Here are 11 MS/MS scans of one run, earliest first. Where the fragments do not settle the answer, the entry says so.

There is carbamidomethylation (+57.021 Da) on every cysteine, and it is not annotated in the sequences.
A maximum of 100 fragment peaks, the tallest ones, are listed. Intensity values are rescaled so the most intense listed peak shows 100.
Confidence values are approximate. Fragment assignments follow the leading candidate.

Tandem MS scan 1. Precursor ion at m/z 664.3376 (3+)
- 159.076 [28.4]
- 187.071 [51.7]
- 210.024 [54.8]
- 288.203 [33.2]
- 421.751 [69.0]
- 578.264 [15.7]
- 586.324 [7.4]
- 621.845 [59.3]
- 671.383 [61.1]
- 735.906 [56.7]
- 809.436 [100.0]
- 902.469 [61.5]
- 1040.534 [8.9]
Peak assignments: 421.751: y7++, 586.324: y10++, 621.845: y11++, 671.383: y12++, 735.906: y13++, 809.436: y14++, 902.469: y16++, 187.071: b2, 159.076: a2
Sequences that fit: {"GEGEFEVATIDKPQRGTR at M+1": "speculative, 35%", "GEGEFEVATLDKPQRGTR at M+1": "speculative, 35%", "GEGEFEVATVEKPQRGTR at M+1": "speculative, 20%"}
Precursor neutral mass: 1989.991 Da (M+1 peak)

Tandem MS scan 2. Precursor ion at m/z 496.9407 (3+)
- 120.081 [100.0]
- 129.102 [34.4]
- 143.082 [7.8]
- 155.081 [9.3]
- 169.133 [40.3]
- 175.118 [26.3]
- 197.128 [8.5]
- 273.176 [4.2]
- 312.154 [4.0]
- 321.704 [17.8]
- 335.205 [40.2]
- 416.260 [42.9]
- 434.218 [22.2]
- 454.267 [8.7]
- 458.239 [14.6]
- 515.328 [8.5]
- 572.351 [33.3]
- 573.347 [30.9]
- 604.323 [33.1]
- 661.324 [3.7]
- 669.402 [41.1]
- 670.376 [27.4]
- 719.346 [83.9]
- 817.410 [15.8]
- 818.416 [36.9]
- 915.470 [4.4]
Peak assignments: 175.118: y1, 434.218: y3, 604.323: y5, 719.346: y6, 818.416: y7, 915.470: y8, 458.239: y8++, 573.347: b5, 335.205: a3, 169.133: int PV-CO, 197.128: int PV, 312.154: int PVD, 120.081: Imm-F
Sequences that fit: {"FKSPIPVDGICVR at M+1": "firm, 99%"}
Source protein: Aspartate-semialdehyde dehydrogenase (asd, Q88LE4)
Residues: 256-268
Species: Pseudomonas putida
Precursor neutral mass: 1487.800 Da (M+1 peak)

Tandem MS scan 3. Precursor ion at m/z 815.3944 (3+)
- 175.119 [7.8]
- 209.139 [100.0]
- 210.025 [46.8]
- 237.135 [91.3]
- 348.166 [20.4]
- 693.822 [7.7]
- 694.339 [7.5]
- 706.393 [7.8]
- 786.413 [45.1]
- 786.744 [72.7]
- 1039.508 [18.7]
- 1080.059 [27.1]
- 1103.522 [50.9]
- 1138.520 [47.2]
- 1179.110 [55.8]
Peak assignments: 175.119: y1, 694.339: y5, 1138.520: y9, 1103.522: y18++, 237.135: b2, 706.393: b6, 1039.508: b9, 693.822: y11-NH3++, 348.166: b3-H2O, 209.139: a2
Sequences that fit: {"HVEIQVFADQHGNCLYLNER at M+2": "good, 90%"}
Source protein: Biotin carboxylase (mccA, Q88FM2)
Residues: 212-231
Species: Pseudomonas putida
Precursor neutral mass: 2443.161 Da (M+2 peak)

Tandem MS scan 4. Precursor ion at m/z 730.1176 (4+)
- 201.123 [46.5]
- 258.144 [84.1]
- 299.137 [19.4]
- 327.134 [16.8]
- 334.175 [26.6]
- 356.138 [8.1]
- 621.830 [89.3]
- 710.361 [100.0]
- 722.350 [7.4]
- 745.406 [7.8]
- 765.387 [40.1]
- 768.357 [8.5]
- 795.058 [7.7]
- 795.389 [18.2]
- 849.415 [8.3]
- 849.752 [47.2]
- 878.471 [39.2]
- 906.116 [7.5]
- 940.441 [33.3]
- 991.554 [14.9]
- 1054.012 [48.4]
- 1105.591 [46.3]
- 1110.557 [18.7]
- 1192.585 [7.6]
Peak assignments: 710.361: y6, 768.357: y13++, 940.441: y16++, 1054.012: y18++, 1110.557: y19++, 795.058: y20+++, 849.415: y21+++, 906.116: y23+++, 201.123: b2, 258.144: b3, 299.137: int YY-CO, 327.134: int YY, 334.175: int GLY, 795.389: y20+++ isotope, 849.752: y21+++ isotope
Sequences that fit: {"SLGLYYINLSEKPDDKQNQPGFFSR at M+1": "fair, 75%", "SLGLYYINLSEKPEDKNNQPGFFSR at M+1": "speculative, 15%"}
More than one peptide fits the precursor and some of the fragments.
Precursor neutral mass: 2916.441 Da (M+1 peak)

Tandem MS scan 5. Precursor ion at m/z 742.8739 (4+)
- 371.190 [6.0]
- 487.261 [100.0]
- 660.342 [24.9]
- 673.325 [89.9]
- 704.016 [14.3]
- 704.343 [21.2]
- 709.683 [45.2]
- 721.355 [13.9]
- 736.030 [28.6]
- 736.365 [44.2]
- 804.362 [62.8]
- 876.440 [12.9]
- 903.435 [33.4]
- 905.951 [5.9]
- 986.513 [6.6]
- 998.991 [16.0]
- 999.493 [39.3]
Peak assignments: 487.261: y5, 673.325: y7, 804.362: y8, 903.435: y9, 371.190: b4, 986.513: b10
Sequences that fit: {"AVEALQFGVAMPRPGYNVYVMGEPGTGR at M+2": "tentative, 45%", "AVEALQFGVAM[Oxidation]PRPGYNVFVMGEPGTGR at M+2": "speculative, 15%"}
More than one peptide fits the precursor and some of the fragments.
Precursor neutral mass: 2967.466 Da (M+2 peak)

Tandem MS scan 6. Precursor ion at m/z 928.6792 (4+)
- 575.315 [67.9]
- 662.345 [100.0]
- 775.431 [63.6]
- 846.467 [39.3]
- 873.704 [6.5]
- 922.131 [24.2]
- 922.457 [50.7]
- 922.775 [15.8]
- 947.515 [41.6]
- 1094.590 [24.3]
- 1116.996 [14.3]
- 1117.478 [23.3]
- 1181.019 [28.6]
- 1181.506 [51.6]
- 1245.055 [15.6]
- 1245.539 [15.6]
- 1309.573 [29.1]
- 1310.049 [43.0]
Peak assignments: 575.315: y5, 662.345: y6, 775.431: y7, 846.467: y8, 947.515: y9, 1094.590: y10, 1116.996: b21++, 1181.019: b22++, 1245.055: b23++, 1309.573: b24++
Sequences that fit: {"MRELALQSAN[Ammonia-loss]GSNSDDDRASMQQEFTALSGELTR": "speculative, 15%", "MRELALQSANGSN[Ammonia-loss]SDDDRASMQQEFTALSGELTR": "speculative, 15%", "MRELALQ[Ammonia-loss]SANGSNSDDDRASMQQEFTALSGELTR": "speculative, 5%"}
The doubt is over which residue is modified.
Precursor neutral mass: 3710.688 Da

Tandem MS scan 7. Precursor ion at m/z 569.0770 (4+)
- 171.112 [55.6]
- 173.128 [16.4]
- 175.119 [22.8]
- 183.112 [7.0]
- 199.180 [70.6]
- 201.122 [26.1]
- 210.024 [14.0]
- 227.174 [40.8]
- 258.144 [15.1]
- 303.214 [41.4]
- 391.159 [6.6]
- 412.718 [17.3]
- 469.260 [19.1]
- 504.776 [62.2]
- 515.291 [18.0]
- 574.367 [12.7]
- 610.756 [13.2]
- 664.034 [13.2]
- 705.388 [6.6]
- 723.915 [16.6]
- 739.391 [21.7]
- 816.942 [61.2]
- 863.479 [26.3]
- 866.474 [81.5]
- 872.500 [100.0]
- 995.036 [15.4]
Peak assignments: 303.214: y2, 574.367: y5, 863.479: y8, 723.915: y14++, 816.942: y16++, 866.474: y17++, 995.036: y20++, 171.112: b2, 258.144: int SAV
Sequences that fit: {"VALSAVVADARGVTVSAMTGLRK at M+1": "good, 90%"}
Source protein: Large ribosomal subunit protein uL10 (rplJ, Q88QP3)
Residues: 21-43
Species: Pseudomonas putida
Precursor neutral mass: 2272.279 Da (M+1 peak)

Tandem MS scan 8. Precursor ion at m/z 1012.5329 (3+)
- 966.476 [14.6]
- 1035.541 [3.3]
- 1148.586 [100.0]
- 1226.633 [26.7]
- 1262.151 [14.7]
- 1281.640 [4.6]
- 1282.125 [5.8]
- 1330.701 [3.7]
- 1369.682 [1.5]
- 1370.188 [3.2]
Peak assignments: 966.476: y10, 1035.541: y20++, 1148.586: y22++, 1226.633: y24++, 1262.151: y25++
Sequences that fit: {"ALLSQAGVPEGTVITLFTRN[Deamidated]GGGPTNPNPR": "tentative, 55%"}
Precursor neutral mass: 3034.577 Da

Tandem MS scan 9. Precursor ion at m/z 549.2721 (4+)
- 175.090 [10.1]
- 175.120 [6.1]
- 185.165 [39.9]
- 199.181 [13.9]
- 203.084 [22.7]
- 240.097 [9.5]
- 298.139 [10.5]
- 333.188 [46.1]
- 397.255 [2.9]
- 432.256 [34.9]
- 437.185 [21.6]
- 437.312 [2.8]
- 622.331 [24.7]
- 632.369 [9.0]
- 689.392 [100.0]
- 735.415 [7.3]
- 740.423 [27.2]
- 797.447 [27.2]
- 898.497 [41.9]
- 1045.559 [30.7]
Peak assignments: 397.255: y3, 797.447: y7, 898.497: y8, 1045.559: y9, 203.084: b2, 437.185: b4, 175.090: a2, 298.139: int PAE
Sequences that fit: {"MAFSPAEQGASAFTSALEHLK at M+1": "good, 90%"}
Source protein: Phosphogluconate dehydratase (edd, Q88P43)
Residues: 588-608
Species: Pseudomonas putida
Precursor neutral mass: 2193.059 Da (M+1 peak)

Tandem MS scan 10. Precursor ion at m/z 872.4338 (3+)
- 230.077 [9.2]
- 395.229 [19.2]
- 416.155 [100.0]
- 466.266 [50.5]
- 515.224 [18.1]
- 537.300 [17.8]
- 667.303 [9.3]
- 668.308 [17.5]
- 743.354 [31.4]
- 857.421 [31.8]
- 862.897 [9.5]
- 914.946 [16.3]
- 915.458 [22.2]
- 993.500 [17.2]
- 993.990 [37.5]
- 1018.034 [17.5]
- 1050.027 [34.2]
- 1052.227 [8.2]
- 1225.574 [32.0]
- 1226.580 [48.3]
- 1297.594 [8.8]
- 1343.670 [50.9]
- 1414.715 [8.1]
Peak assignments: 993.500: y18++, 1050.027: y19++, 230.077: b2, 416.155: b3, 515.224: b4, 1018.034: y19-CH4SO++, 668.308: b6-NH3, 1225.574: b22-NH3++
Sequences that fit: {"NDWVLGQISDCHALLNLGELAM[Oxidation]K at M+2": "tentative, 60%"}
Precursor neutral mass: 2614.280 Da (M+2 peak)

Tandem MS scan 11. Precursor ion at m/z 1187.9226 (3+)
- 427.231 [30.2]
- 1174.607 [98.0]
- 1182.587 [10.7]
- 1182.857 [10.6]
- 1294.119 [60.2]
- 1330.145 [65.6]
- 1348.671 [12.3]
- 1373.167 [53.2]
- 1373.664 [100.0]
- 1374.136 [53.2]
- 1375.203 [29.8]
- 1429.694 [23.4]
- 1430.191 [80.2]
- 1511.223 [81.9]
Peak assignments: 1174.607: y10, 1294.119: y23++, 1373.167: y25++, 1429.694: y26++, 1511.223: y27++, 427.231: b4, 1373.664: y25++ isotope, 1430.191: y26++ isotope
Sequences that fit: {"LAQNLYISAPSMAQHAALACFQPEALAIFEER at M+1": "tentative, 50%"}
Precursor neutral mass: 3560.746 Da (M+1 peak)

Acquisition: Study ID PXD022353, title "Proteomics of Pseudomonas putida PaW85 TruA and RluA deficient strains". The specimen is from Pseudomonas putida KT2440. Sample conditions: strain: PaW85 (KT2440 isogenic); material: whole cells; genotype: truA deletion; medium: M9 glucose + casamino acids; time: mid-log phase. The peptides come from proteins digested with trypsin. The measurements were made on LTQ Orbitrap XL.